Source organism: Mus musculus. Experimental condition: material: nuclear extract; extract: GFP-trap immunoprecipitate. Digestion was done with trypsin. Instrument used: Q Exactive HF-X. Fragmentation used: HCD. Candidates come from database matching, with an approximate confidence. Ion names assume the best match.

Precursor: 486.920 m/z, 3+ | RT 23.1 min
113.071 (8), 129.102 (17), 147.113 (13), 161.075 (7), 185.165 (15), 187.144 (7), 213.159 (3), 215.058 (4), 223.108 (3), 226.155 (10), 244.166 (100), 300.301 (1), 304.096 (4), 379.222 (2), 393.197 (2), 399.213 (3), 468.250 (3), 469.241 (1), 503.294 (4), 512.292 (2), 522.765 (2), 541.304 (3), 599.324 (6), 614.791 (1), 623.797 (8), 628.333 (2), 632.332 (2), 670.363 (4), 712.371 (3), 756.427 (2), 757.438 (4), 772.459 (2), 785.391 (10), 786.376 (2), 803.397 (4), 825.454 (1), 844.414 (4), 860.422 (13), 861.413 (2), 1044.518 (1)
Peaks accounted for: 147.11 -> y1 +K, 628.33 -> y5, 844.41 -> y7 +SE, 1044.52 -> y9 +SL, 522.77 -> y9++, 623.80 -> y11++ +SD, 213.16 -> b2 +LV, 129.10 -> y1-H2O, 614.79 -> y11-H2O++, 185.17 -> a2
Peptide call: LVSDSLSEHEKSK
Estimated confidence: 90%
Chemical formula: C61H103N17O24; Matched intensity: 23%; Organism: Mus musculus
Likely also present: GMDASLSHR/2 at m/z 487.23, with 304.10 -> b3, 512.29 -> y4, 599.32 -> y5, 670.36 -> y6, 785.39 -> y7